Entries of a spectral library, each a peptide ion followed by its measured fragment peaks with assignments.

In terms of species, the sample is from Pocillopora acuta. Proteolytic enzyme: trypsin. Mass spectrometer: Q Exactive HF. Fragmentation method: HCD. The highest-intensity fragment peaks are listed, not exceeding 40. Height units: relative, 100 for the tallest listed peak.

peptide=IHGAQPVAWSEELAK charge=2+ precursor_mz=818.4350
BEGIN PEAKS
120.081  16
129.102  49 y_1-H2O
130.086  14 y_1-NH3
136.076  33
147.113  29 y_1
166.061  43
175.119  14
201.087  15
201.122  12 y_2-NH3
218.150  16 y_2
223.155  20 a_2
228.134  12
234.123  27
251.150  100 b_2
308.171  25 b_3
374.130  11
379.208  22 b_4
394.186  19 internal HGAQ
507.271  42 b_5
582.253  25
676.351  19 y_6
695.341  17
761.885  40 y_14^2
800.911  15
808.425  17
809.923  20
862.430  15 y_7
933.470  17 y_8
937.432  19
960.514  12
1050.512  12
1069.587  14
1070.586  16
1129.588  80 y_10
1149.581  15
1180.552  39
1240.627  14 y_11-NH3
1305.629  11 b_12
1328.693  11 y_12
1385.706  59 y_13
END PEAKS
Posterior probability: 90%

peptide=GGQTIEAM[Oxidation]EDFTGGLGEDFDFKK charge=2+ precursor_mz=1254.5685
BEGIN PEAKS
175.119  14
223.107  18
243.109  11 b_3
251.102  21
326.144  33 b_4-H2O
344.154  25 b_4
380.145  29
422.276  20 y_3
439.229  21 b_5-H2O
475.229  12
537.303  12 y_4
568.272  14 b_6-H2O
649.840  17
684.374  25 y_5
689.362  14
799.400  17 y_6
802.449  12
985.460  42 y_8
1086.592  25
1155.581  17 y_10
1189.662  18
1212.588  43 y_11
1222.579  17
1223.054  17
1236.548  14
1298.670  57
1313.632  32 y_12
1424.760  11
1460.708  38 y_13
1575.735  28 y_14
1686.748  11 y_15-H2O
1704.781  26 y_15
1787.832  19
1790.899  100
1851.824  17 y_16
1858.861  23 y_17-CH4SO
1922.866  22 y_17
1923.845  16
1987.908  19 y_18-CH4SO
2051.900  19 y_18
END PEAKS
Posterior probability: 99%

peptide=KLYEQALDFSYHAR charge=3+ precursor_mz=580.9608
BEGIN PEAKS
120.081  74 imm(F)
129.102  100
130.087  19
136.076  80 imm(Y)
147.113  23
157.134  11
159.077  11
159.092  9
173.128  16
175.119  31 y_1
183.149  12
185.165  14
187.143  14
197.129  11
201.123  16
209.140  9
215.139  15
227.103  9
237.136  13
246.156  9 y_2
249.160  9
251.149  10
288.204  9
383.217  12 y_3
546.280  12 y_4
571.794  10
633.311  28 y_5
634.326  10
647.311  13
650.371  9
733.386  21 b_6
780.379  23 y_6
796.417  9
821.495  9
895.402  32 y_7
961.501  12 b_8
962.491  9
1008.495  10 y_8
1010.565  11
1079.518  9 y_9
END PEAKS
Posterior probability: 99%

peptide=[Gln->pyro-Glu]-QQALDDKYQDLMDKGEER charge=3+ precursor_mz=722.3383
BEGIN PEAKS
169.097  39
175.119  53 y_1
183.149  23
185.165  28
201.123  32
216.098  24
226.118  27
240.098  50 b_2
240.134  27
269.160  23
272.171  100
297.156  40 internal KGE-H2O
302.134  40
304.162  28 y_2
311.135  73 b_3
315.166  24 internal KGE
375.235  57
396.224  27
490.227  41 y_4
618.322  50 y_5
634.845  31
666.845  90
677.322  25
691.385  35
692.314  26 y_11^2
697.336  32
733.346  49 y_6
763.337  48
814.380  26
862.394  25
864.387  44 y_7
866.399  45
871.390  48 y_14^2
914.469  34
969.490  26
1092.506  23 y_9
1093.548  53
1164.593  37
1188.509  33 b_10
1235.631  45
END PEAKS
Posterior probability: 90%

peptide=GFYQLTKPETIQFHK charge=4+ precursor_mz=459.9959
BEGIN PEAKS
129.102  74 y_1-H2O
130.086  20 y_1-NH3
136.076  100 imm(Y)
143.118  9
147.044  7
147.113  19 y_1
175.121  12
177.102  68 a_2
181.097  22
187.108  9 y_4^3
187.144  7 internal LT-CO
197.128  7 internal LT-H2O
199.180  10
201.123  8
205.097  8 b_2
215.139  7 internal LT
230.149  13 internal TK
244.165  9
284.172  9 y_2
292.129  17 internal YQ
338.183  8
431.245  7 y_3
484.936  7
500.264  13 y_8^2
504.760  8
542.279  8 y_4-NH3
559.301  8 y_4
564.317  9 y_9^2
569.300  6
590.329  7
661.389  13
662.381  7 y_11-H2O^2
671.375  13 y_11^2
726.897  14 y_12-NH3^2
780.400  6
805.381  6
909.452  8
981.514  6 y_8-H2O
999.526  40 y_8
1008.509  8
END PEAKS
Posterior probability: 99%